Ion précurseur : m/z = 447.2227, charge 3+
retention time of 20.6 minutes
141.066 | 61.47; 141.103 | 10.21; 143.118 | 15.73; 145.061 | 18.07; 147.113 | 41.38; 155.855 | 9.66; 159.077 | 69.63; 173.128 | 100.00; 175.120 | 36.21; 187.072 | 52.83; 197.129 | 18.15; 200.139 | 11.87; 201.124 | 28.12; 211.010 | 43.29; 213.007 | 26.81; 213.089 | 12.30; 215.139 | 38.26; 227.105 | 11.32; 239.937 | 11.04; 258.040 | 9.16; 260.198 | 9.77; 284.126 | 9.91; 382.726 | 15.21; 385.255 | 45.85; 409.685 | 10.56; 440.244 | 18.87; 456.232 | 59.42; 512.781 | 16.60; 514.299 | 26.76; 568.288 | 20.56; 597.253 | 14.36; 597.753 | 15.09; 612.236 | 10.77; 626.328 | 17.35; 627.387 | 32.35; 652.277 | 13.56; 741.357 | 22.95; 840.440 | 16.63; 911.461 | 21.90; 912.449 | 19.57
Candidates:
1. GEEIGLDHDNIK (0.99)
Modified residues: none
Elemental formula: C56H90N16O22
Theoretical neutral mass: 1338.6416 Da
Mass error: +3.5 ppm
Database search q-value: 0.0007
Order not fixed by the main ion series: G1-E2, G5-L6, H8-N10
Identified fragments: 159.08 = a2; 456.23 = y8++; 187.07 = b2; 147.11 = y1; 741.36 = y6; 911.46 = y8; 568.29 = y10-H2O++; 626.33 = y5; 512.78 = y9++; 260.20 = y2

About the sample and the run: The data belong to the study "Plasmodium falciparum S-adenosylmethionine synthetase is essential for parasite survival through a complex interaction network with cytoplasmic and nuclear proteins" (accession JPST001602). The study characterises S-adenosylmethionine synthetase (PfSAMS) of Plasmodium falciparum with a conditional knockdown and proximity-dependent biotin identification (BioID). Parasite lines expressing PfSAMS fused to GFP-BirA were biotin-labelled, and biotinylated proteins from schizonts or gametocytes were enriched on streptavidin and compared with controls to define the PfSAMS interaction network. Recorded for this sample: organism: Plasmodium falciparum; strain: NF54; extract: streptavidin pull-down of biotinylated proteins; method: nanoLC-MS/MS Orbitrap Exploris 480 DDA positive mode. The protease used was trypsin. Spectra were acquired by HCD fragmentation.